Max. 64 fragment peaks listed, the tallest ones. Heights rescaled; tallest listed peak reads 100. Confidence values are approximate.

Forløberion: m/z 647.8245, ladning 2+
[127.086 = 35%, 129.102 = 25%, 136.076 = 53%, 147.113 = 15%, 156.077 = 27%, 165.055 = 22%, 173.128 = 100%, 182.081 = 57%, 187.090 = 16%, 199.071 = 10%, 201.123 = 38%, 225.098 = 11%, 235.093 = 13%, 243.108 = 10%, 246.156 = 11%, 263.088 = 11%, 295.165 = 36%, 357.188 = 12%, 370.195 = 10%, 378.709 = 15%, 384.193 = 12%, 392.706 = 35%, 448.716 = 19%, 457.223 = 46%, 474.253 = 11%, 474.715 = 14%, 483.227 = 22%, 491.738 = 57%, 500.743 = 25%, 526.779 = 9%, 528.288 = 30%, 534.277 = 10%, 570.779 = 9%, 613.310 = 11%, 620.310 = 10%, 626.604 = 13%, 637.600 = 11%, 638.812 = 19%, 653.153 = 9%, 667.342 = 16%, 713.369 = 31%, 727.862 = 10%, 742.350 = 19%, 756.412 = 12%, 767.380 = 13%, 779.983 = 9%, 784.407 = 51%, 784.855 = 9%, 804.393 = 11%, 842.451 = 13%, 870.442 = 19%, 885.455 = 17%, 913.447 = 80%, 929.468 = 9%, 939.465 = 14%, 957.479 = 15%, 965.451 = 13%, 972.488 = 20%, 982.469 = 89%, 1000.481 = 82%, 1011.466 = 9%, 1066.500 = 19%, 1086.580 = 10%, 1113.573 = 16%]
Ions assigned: -
Proposed peptide: no confident match

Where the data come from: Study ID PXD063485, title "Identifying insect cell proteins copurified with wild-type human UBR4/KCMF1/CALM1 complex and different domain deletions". Species sampled: Trichoplusia ni. Sample conditions: strain: High Five cells; material: purified recombinant human UBR4/KCMF1/CALM1 complex with copurified insect proteins; extract: HisTrap affinity and size-exclusion purification. The enzyme used for digestion was trypsin. The spectra come from Orbitrap Exploris 480, and fragmentation was by HCD.